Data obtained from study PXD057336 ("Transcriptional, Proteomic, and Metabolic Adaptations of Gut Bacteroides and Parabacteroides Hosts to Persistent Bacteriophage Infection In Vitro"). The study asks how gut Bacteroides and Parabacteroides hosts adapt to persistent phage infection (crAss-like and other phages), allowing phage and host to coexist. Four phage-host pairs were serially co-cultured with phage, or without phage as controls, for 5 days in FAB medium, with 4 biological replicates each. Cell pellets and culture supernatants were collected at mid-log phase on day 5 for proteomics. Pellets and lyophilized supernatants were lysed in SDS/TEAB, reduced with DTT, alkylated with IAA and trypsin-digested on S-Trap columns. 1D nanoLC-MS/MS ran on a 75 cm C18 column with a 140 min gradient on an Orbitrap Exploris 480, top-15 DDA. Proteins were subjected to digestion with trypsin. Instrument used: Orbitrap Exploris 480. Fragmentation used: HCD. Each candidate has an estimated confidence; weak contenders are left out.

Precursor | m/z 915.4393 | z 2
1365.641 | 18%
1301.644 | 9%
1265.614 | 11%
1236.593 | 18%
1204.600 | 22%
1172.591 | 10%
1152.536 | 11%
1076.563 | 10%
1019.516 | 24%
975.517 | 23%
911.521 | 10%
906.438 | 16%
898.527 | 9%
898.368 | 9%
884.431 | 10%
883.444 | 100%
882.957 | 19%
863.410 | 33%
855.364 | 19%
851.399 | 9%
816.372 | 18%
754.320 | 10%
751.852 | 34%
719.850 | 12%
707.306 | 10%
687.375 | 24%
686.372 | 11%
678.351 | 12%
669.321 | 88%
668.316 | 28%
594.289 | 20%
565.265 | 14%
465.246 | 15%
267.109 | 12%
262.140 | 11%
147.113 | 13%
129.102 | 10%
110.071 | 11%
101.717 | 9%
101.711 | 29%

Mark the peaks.
147.113 -> y1, 262.140 -> y2, 565.265 -> y5, 678.351 -> y6, 975.517 -> y9, 1076.563 -> y10, 1236.593 -> y11, 1365.641 -> y12, 751.852 -> y13++, 816.372 -> y14++, 465.246 -> b4, 594.289 -> b5, 754.320 -> b6, 855.364 -> b7, 1152.536 -> b10, 1265.614 -> b11, 129.102 -> y1-H2O, 911.521 -> y9-CH4SO, 1172.591 -> y11-CH4SO, 1301.644 -> y12-CH4SO, 719.850 -> y13-CH4SO++, 883.444 -> prec-CH4SO++, 906.438 -> prec-H2O++, 110.071 -> H immonium

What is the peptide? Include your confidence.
{"VVEHEC[Carbamidomethyl]TPSILGM[Oxidation]VDK": "99%"}

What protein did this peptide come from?
Large ribosomal subunit protein uL30 (rpmD, A0A139L2S0, Bacteroides intestinalis), residues 45 to 60.

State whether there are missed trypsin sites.
No missed cleavages.